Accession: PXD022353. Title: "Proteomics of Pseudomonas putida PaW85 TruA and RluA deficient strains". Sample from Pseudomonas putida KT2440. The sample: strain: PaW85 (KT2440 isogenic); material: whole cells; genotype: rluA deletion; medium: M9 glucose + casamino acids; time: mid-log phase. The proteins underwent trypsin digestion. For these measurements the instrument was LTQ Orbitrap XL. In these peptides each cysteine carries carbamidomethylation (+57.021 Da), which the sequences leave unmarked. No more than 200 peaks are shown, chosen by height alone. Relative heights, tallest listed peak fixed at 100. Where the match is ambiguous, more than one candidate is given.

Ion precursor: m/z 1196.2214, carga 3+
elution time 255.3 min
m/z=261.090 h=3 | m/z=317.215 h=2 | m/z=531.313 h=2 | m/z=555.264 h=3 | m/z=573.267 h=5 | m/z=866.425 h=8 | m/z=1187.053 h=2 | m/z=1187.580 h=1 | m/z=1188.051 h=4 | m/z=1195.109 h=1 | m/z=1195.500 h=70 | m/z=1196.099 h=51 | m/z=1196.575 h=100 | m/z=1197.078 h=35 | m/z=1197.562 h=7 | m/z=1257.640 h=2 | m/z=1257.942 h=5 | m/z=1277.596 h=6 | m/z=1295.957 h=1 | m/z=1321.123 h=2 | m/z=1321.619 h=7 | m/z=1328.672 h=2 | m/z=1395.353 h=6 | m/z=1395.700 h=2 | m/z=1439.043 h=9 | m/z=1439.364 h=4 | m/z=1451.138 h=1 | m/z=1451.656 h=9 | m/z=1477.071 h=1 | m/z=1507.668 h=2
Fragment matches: b_2 = 261.090, y_3 = 317.215, y_5 = 531.313, b_5-H2O = 555.264, b_5 = 573.267, y_8 = 866.425, y_21-H2O++ = 1187.053, y_22++ = 1277.596, y_23++ = 1321.123, y_25++ = 1451.138, y_26++ = 1507.668
Ranked matches:
* EMVNVLMESYPPFSFLNDHNQLDGYDVDVAK | 0.90
Modifications: none
Elemental formula: C160H236N38O52S2
Calculated monoisotopic mass: 3585.6432 Da
Matched intensity: 10%
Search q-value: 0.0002
Species: Pseudomonas putida
Measured neutral mass: 3585.642 Da